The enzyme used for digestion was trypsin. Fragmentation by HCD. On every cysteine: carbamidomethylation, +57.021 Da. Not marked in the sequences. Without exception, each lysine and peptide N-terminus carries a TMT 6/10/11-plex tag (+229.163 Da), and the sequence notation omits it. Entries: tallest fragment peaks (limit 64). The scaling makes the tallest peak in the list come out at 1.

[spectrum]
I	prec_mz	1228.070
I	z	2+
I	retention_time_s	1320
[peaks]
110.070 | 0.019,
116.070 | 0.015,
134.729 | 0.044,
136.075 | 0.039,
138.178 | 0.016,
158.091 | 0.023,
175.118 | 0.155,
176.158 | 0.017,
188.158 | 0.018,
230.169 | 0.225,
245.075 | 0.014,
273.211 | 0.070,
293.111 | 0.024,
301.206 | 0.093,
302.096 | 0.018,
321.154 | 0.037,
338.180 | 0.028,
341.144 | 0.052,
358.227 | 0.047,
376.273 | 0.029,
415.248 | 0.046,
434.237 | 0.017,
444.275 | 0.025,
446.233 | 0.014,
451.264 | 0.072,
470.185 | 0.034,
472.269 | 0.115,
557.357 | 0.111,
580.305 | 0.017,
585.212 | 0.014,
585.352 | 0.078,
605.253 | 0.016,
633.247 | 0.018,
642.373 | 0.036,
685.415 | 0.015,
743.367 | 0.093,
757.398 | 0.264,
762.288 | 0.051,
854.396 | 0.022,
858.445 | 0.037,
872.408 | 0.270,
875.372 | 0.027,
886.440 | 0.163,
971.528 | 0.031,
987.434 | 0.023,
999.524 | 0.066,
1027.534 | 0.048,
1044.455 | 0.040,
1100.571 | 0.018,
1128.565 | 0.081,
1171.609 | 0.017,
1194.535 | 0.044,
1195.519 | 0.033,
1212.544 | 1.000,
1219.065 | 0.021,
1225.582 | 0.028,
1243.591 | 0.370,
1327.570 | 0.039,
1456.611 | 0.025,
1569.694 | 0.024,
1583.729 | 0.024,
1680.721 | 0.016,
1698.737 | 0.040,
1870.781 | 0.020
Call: AGGGIGDEIEDPAGDEYEIYR
Match probability: 0.50
Competing matches: AGGGIGDEIEDPAGDEYELYR (confidence 0.50)
Mass alone cannot separate the I and L versions.
Assignments (top candidate):
136.075  imm Y
158.091  y1-NH3
175.118  y1
230.169  cleaved tag
245.075  internal DE
273.211  a1
293.111  internal EY
301.206  b1
302.096  internal GDE
321.154  y2-NH3
338.180  y2
341.144  internal DPAG
358.227  b2
415.248  b3
434.237  y3-NH3
444.275  a4
451.264  y3
470.185  internal PAGDE
472.269  b4
557.357  a5
580.305  y4
585.352  b5
633.247  internal PAGDEY
642.373  b6
743.367  y5
757.398  b7
854.396  y6-H2O
858.445  a8
872.408  y6
886.440  b8
971.528  a9
987.434  y7
999.524  b9
1044.455  y8
1100.571  a10
1128.565  b10
1194.535  y10-H2O
1195.519  y10-NH3
1212.544  y10
1219.065  precursor-H2O 2+
1225.582  b11-H2O
1243.591  b11
1327.570  y11
1456.611  y12
1569.694  y13
1583.729  b15
1680.721  y14-H2O
1698.737  y14
1870.781  y16